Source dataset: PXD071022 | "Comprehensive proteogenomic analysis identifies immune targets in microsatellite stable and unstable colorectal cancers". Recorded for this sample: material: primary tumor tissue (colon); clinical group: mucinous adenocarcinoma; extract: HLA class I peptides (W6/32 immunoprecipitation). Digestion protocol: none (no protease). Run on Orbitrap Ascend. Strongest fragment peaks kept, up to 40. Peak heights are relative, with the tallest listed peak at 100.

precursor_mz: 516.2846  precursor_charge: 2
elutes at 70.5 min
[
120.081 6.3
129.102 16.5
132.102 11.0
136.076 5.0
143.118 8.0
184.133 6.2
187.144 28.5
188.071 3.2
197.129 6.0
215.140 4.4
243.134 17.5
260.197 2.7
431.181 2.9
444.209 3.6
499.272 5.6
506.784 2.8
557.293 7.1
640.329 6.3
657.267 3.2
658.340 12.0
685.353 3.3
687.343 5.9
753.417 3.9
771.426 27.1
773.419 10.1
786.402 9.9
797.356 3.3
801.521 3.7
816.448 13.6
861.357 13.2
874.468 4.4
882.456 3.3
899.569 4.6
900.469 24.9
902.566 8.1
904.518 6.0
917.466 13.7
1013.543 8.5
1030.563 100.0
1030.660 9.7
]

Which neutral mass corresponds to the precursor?
M = (m/z − 1.00728) × 2 = 1030.555 Da.

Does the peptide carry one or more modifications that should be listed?
None.

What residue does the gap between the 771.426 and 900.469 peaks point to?
For a gap of 129.043, the match is glutamate (E), with residue mass 129.043.

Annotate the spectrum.
y(1) at 132.102 | b(5) at 557.293 | b(6) at 658.340 | b(7) at 771.426 | b(8) at 900.469 | y(2)-H2O at 243.134 | b(6)-H2O at 640.329 | b(7)-H2O at 753.417 | b(8)-H2O at 882.456

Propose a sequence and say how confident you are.
* KVVDDTLEL, confident, 99%

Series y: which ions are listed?
y1.